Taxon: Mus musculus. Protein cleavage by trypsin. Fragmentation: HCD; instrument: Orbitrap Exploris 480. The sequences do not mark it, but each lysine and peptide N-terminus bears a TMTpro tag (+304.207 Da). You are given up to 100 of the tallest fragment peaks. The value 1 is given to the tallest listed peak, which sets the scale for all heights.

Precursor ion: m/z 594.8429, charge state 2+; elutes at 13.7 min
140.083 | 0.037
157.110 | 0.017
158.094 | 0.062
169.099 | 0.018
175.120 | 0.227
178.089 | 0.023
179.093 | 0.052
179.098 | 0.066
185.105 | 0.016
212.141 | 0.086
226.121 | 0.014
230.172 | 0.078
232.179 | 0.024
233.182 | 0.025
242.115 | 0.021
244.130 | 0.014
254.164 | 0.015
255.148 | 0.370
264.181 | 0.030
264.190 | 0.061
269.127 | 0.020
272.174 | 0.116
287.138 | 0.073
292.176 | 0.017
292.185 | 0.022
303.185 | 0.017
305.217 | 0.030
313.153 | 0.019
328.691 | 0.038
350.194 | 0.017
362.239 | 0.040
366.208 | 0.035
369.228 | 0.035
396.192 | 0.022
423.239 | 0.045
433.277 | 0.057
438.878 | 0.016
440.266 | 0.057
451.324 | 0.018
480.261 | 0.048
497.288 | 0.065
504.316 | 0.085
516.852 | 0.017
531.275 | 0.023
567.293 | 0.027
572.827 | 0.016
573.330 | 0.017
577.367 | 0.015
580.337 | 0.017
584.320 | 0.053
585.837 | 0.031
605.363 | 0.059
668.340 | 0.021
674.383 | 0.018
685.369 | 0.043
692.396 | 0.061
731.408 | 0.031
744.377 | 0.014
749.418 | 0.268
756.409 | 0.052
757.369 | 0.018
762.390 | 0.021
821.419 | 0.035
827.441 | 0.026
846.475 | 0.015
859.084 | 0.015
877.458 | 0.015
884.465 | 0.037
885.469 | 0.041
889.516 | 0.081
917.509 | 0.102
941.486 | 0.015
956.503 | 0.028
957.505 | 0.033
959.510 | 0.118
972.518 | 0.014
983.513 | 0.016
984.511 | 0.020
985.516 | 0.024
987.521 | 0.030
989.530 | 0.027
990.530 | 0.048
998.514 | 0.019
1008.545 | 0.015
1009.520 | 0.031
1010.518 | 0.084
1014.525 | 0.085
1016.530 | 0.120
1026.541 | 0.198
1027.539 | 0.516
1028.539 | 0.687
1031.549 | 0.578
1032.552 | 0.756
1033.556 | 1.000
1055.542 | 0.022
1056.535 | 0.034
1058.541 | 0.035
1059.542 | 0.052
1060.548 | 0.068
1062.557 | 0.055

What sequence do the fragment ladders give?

Precursor neutral mass is 1187.671 Da (m/z 594.8429, charge state 2+).

Take water plus a proton (19.018) as the start and read the y series from the C-terminus:
y1 175.120: +156.102 = R
y2 272.174: +97.054 = P
y4 440.266: +168.092 = perhaps A + P (order unknown)
y5 497.288: +57.022 = G
y6 584.320: +87.032 = S
y7 685.369: +101.049 = T
y8 756.409: +71.040 = A
y9 827.441: +71.032 = A
Delta (MH+ - last y): 361.24 = G with the terminal +304.21

b series, read from the N-terminus, starting from a proton (1.007):
b1 362.239: +361.232 = G with the terminal +304.21
b2 433.277: +71.038 = A
b3 504.316: +71.039 = A
b4 605.363: +101.047 = T
b5 692.396: +87.033 = S
b6 749.418: +57.022 = G
b7 846.475: +97.057 = P
b8 917.509: +71.034 = A
What remains between the final b ion and the whole peptide (MH+, less water)? 253.16 = perhaps P + R (order unknown)

Result: GAATSGPAPR, 1187.658 Da (calculated).

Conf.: firm
Peak labels: 157.110 y1-H2O, 158.094 y1-NH3, 175.120 y1, 226.121 internal GPA, 242.115 internal SGP, 244.130 internal AAT, 254.164 y2-H2O, 255.148 y2-NH3, 272.174 y2, 305.217 cleaved tag, 313.153 internal SGPA, 362.239 b1, 423.239 y4-NH3, 433.277 b2, 440.266 y4, 480.261 y5-NH3, 497.288 y5, 504.316 b3, 567.293 y6-NH3, 577.367 a4, 584.320 y6, 585.837 precursor-H2O(2+), 605.363 b4, 668.340 y7-NH3, 674.383 b5-H2O, 685.369 y7, 692.396 b5, 731.408 b6-H2O, 749.418 b6, 756.409 y8, 827.441 y9, 846.475 b7, 889.516 a8, 917.509 b8